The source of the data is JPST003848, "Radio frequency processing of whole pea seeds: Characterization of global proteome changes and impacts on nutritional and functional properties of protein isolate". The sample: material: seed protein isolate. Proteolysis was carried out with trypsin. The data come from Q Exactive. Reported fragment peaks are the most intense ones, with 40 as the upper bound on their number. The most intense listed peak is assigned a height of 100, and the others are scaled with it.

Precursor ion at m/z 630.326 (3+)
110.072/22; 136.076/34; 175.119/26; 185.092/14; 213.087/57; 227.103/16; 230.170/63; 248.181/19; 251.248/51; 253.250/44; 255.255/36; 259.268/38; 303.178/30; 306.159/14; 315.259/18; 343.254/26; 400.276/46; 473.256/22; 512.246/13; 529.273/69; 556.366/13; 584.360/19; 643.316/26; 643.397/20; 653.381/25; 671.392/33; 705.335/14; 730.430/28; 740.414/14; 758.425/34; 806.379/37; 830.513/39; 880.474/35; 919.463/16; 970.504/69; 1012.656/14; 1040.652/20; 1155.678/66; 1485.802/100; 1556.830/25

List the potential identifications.
[TMT6plex]-IGPSSSPDIYNPEAGR
Confidence: near certain, 99%

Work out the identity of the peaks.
{"175.12": "y1", "303.18": "y3", "529.27": "y5", "643.32": "y6", "806.38": "y7", "919.46": "y8", "343.25": "b1", "400.28": "b2", "584.36": "b4", "671.39": "b5", "758.43": "b6", "970.50": "b8", "512.25": "y5-NH3", "653.38": "b5-H2O", "740.41": "b6-H2O", "315.26": "a1", "556.37": "a4", "643.40": "a5", "730.43": "a6", "185.09": "internal PS", "213.09": "internal PD", "227.10": "internal PE", "136.08": "Imm-Y", "230.17": "intact tag"}

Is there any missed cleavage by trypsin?
Count: 0.